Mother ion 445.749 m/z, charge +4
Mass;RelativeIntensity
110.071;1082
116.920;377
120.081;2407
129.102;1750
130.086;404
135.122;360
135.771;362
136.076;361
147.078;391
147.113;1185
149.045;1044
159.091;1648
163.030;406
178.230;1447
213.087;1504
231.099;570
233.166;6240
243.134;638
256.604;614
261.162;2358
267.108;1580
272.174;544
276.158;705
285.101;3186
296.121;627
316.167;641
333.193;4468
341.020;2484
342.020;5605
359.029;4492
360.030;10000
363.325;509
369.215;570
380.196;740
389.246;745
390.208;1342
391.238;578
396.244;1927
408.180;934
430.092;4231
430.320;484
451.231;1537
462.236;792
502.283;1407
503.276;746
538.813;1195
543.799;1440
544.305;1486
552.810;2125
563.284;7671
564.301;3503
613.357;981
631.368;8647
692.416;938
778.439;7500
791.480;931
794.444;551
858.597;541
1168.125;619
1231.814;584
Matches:
- HELAIKVPDTITEWK [99%]
Formula: C82H130N20O24
Calculated mass: 1778.9567 Da
Intensity explained: 29%
Cleavages seen: 11 of 14
Observed mass: 1778.967 Da
Order not shown by the fragments: H1-E2, I5-K6, P8-D9
Fragment ions: Imm-H (110.071) | y1-H2O (129.102) | y1-NH3 (130.086) | y1 (147.113) | Imm-W (159.091) | b2 (267.108) | y2-NH3 (316.167) | y2 (333.193) | b3 (380.196) | b7++ (396.244) | b4 (451.231) | y3 (462.236) | b9++ (502.283) | b10-H2O++ (543.799) | b10-H2O++ isotope (544.305) | b10++ (552.810) | y4 (563.284) | b6 (692.416) | b7 (791.480)

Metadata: Proteins were proteolysed with trypsin. Note that the data were acquired on Orbitrap Fusion Lumos with HCD fragmentation.